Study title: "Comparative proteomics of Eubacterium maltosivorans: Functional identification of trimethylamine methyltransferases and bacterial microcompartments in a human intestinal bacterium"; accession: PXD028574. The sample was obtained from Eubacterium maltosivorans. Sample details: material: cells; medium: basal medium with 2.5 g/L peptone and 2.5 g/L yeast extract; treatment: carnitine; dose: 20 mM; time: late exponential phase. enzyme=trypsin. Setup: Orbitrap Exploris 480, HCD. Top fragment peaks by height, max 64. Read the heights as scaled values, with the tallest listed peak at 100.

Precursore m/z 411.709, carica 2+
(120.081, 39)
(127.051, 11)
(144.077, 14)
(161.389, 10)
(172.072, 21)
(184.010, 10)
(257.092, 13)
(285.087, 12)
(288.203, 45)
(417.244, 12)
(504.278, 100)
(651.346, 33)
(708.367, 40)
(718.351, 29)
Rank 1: NGFSEIR
Est. probability: 99%
PTMs: none | Share of listed intensity explained: 78% | Bond coverage: 5 of 6 | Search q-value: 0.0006 | Source protein: OsmC family peroxiredoxin (CPZ25_005310, A0A4P9C5M1) | Position in protein: 96-102 | Protein's organism: Eubacterium maltosivorans | Neutral mass: 821.403 Da | Order not fixed by the main ion series: I6-R7
Annotation:
120.081 → immonium F
144.077 → a2
172.072 → b2
288.203 → y2
417.244 → y3
504.278 → y4
651.346 → y5
708.367 → y6